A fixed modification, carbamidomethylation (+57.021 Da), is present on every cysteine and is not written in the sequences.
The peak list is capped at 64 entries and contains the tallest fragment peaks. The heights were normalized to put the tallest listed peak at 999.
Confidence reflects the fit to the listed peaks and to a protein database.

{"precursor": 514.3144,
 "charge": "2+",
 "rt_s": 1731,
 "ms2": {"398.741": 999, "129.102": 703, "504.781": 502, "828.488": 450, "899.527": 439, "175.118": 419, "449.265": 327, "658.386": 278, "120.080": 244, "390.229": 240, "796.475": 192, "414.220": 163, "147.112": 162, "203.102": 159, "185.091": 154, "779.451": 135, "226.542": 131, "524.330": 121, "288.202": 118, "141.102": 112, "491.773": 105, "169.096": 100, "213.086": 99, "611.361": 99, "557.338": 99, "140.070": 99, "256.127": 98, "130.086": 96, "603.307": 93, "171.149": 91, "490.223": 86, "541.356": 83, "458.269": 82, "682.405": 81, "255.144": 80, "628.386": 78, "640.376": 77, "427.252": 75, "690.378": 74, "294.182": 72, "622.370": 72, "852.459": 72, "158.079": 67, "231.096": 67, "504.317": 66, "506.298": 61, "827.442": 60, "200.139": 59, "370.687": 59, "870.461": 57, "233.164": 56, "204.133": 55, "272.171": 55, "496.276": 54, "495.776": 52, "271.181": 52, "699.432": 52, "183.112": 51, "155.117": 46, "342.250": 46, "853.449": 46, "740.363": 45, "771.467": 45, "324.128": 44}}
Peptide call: KAGLTVSVPR
Confidence: very high
Alternatives: nothing close
Neutral mass: 1026.614 Da
Assigned peaks: {"y1": 175.118, "y2": 272.171, "y4": 458.269, "y5": 557.338, "y6": 658.386, "y7": 771.467, "y8": 828.488, "y9": 899.527, "b2": 200.139, "y2-NH3": 255.144, "b2-NH3": 183.112}

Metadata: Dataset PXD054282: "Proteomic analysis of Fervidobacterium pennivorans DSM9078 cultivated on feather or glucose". Derived from Fervidobacterium pennivorans DSM 9078. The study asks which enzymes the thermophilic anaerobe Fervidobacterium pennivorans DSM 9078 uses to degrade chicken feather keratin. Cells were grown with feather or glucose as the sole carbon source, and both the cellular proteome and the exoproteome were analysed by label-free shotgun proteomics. The sample: strain: DSM 9078; genome: CP003260. Enzyme: trypsin. Measured on Orbitrap Exploris 480.